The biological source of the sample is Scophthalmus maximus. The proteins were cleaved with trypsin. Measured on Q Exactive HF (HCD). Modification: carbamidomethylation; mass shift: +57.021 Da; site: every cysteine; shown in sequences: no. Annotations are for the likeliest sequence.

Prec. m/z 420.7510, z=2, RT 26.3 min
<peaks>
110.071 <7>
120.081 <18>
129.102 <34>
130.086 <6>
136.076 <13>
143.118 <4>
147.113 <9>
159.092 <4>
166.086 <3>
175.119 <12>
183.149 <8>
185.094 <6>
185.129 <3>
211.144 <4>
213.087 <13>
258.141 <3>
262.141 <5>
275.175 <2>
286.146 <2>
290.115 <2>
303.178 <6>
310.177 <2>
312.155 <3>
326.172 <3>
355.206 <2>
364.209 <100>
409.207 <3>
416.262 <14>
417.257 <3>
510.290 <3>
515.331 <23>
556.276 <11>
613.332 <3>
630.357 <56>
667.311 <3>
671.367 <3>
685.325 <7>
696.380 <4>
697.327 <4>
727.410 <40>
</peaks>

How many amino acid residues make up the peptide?
Peptide length = 7 residues.

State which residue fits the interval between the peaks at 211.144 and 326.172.
gap=115.028; residue=aspartate (D); residue mass=115.027

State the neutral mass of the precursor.
Take the m/z, subtract 1.00728, multiply what remains by 2, and you get 839.487 Da.

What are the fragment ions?
y1 (175.119), a2 (183.149), int. PD-28 (185.094), b2 (211.144), int. PD (213.087), y2 (303.178), int. PDV (312.155), b3 (326.172), y6-18^2 (355.206), y6^2 (364.209), y3 (416.262), y4 (515.331), y5-17 (613.332), y5 (630.357), y6 (727.410)

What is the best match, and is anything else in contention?
LPDVLQR - 99%

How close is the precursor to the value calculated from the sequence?
Error in ppm: +1.1 (calculated m/z 420.7505).

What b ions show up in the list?
b2 and b3.

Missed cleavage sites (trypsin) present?
It has none.

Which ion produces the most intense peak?
m/z 364.209 is labelled y6^2, which refers to the last 6 residues (PDVLQR), charge 2+.